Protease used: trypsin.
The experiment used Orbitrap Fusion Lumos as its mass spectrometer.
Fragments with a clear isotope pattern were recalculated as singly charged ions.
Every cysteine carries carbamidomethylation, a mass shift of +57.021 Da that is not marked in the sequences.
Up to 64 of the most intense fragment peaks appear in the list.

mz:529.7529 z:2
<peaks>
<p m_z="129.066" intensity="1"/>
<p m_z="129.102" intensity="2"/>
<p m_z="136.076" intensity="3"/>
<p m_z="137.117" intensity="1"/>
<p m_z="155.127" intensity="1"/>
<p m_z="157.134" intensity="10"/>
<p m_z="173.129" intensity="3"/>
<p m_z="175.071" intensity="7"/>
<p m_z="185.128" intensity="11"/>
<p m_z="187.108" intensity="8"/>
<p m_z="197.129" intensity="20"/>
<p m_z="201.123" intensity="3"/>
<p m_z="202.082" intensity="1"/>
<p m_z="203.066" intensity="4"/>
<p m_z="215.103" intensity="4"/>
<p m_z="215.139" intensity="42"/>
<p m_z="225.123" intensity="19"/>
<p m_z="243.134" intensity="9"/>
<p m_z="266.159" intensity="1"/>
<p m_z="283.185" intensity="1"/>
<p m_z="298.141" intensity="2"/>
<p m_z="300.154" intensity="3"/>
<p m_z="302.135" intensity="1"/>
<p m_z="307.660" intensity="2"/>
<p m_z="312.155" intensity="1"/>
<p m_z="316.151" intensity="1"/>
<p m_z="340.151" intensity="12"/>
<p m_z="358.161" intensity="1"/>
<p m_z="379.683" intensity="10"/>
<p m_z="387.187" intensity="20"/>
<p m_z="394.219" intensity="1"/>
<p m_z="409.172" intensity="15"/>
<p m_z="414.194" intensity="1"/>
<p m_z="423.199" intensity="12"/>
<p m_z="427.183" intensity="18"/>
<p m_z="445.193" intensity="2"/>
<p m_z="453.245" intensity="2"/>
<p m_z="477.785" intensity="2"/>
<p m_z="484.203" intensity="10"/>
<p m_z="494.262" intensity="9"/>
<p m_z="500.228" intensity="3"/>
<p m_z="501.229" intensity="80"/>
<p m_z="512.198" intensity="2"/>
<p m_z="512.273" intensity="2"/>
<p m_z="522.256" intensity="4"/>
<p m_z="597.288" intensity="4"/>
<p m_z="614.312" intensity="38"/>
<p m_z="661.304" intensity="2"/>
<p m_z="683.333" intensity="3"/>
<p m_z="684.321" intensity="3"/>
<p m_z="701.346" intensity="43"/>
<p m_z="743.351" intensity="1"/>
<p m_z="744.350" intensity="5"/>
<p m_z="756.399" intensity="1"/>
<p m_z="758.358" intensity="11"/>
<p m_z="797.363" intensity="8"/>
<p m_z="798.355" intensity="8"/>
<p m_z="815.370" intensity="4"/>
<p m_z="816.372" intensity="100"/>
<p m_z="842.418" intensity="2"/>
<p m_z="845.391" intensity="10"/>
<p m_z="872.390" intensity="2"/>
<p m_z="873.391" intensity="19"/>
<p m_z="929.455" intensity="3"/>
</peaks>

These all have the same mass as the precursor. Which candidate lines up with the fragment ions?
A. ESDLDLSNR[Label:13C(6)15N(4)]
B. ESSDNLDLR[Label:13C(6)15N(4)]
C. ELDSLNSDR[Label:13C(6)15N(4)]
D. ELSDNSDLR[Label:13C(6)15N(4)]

Option: C; peptide: ELDSLNSDR[Label:13C(6)15N(4)].

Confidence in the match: high, 99%
Identified fragments:
* 185.128 = y1+
* 300.154 = y2+
* 387.187 = y3+
* 501.229 = y4+
* 614.312 = y5+
* 307.660 = y5++
* 701.346 = y6+
* 816.372 = y7+
* 929.455 = y8+
* 243.134 = b2+
* 358.161 = b3+
* 445.193 = b4+
* 484.203 = y4-NH3+
* 597.288 = y5-NH3+
* 683.333 = y6-H2O+
* 684.321 = y6-NH3+
* 798.355 = y7-H2O+
* 225.123 = b2-H2O+
* 340.151 = b3-H2O+
* 427.183 = b4-H2O+
* 215.139 = a2+
* 173.129 = internal-SL-CO
* 175.071 = internal-DS-CO
* 201.123 = internal-SL
* 202.082 = internal-NS
* 203.066 = internal-DS
* 298.141 = internal-LDS-H2O
* 316.151 = internal-LDS